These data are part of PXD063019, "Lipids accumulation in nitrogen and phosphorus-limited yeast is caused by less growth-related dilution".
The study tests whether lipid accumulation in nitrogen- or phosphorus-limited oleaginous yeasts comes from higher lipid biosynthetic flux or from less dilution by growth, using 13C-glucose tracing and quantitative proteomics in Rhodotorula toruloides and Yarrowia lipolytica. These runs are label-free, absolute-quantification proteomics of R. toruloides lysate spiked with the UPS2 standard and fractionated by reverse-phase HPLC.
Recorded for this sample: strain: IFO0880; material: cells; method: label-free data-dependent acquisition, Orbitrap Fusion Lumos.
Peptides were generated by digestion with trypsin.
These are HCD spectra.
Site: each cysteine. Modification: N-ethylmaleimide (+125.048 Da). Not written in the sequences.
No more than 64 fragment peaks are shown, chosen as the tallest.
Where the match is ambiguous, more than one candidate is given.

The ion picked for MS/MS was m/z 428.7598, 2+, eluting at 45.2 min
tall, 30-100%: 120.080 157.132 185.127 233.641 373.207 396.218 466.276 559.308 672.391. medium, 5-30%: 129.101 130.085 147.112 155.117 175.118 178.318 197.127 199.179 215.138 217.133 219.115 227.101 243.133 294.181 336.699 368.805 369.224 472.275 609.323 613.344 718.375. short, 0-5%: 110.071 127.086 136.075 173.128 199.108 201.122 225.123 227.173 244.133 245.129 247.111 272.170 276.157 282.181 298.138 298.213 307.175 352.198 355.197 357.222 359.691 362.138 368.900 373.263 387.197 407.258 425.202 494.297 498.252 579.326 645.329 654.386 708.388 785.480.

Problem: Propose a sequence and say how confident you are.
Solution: ALISVPEK
Probability: 0.99

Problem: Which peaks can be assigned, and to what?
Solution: 129.101 [y1-18], 130.085 [y1-17], 147.112 [y1], 157.132 [a2], 173.128 [int. IS-28], 185.127 [b2], 197.127 [int. VP], 199.108 [int. PE-28], 199.179 [int. LI-28], 201.122 [int. IS], 227.101 [int. PE], 227.173 [int. LI], 276.157 [y2], 298.213 [b3], 336.699 [y6^2+], 355.197 [y3-18], 373.207 [y3], 472.275 [y4], 559.308 [y5], 654.386 [y6-18], 672.391 [y6], 785.480 [y7]